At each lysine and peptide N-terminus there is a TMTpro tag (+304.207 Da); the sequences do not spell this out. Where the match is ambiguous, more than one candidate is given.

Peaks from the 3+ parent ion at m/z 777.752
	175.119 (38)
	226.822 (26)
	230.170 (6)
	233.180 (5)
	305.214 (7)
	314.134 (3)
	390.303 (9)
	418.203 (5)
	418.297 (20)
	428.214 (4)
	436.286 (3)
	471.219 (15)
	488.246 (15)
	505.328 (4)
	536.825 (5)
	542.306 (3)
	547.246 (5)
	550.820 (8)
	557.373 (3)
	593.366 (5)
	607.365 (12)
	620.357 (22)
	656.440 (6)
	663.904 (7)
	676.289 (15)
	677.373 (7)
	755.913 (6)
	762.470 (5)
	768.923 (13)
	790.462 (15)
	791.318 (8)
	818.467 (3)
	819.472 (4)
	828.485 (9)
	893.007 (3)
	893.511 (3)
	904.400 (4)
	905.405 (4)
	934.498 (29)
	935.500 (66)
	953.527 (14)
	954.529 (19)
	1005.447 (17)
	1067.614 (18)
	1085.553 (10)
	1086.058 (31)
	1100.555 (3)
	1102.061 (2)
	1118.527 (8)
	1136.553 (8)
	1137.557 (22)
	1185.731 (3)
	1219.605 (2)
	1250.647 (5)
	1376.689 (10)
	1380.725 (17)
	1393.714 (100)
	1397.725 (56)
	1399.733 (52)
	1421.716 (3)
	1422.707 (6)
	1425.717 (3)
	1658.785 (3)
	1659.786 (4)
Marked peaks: 175.119 -> y1 | 418.203 -> y3 | 547.246 -> y4 | 676.289 -> y5 | 791.318 -> y6 | 904.400 -> y7 | 1005.447 -> y8 | 1118.527 -> y9 | 1658.785 -> y14 | 418.297 -> b1 | 550.820 -> b7²⁺ | 607.365 -> b8²⁺ | 663.904 -> b9²⁺ | 828.485 -> b12²⁺ | 893.007 -> b13²⁺ | 557.373 -> b2-NH3 | 656.440 -> b3-NH3 | 542.306 -> b7-NH3²⁺ | 819.472 -> b12-H2O²⁺ | 390.303 -> a1 | 305.214 -> whole tag | 893.511 -> b13²⁺ isotope | 905.405 -> y7 isotope | 1659.786 -> y14 isotope
Candidates:
* IRVPENSLITLDEENER (0.99)
PTMs: only the fixed ones
Share of listed intensity explained: 24%
Protein's organism: Bdellovibrio bacteriovorus
Order not shown by the fragments: R2-V3, P4-S7, N15-E16
Likely co-fragmented peptide: LSDGIYLPTDR (2+, m/z 777.43): 488.246 -> y4 | 505.328 -> b2 | 620.357 -> b3 | 677.373 -> b4 | 790.462 -> b5 | 934.498 -> y8 | 953.527 -> b6 | 1136.553 -> y10

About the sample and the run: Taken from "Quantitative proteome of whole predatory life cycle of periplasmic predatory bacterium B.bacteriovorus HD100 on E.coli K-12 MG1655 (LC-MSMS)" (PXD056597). The sample derives from Bdellovibrio bacteriovorus HD100. Recorded for this sample: strain: HD100 and K-12 MG1655; material: cell pellet; genotype: wild type; medium: Ca/HEPES buffer. Enzymatic digestion was performed using trypsin. Measurements were performed with Orbitrap Fusion Lumos as the instrument.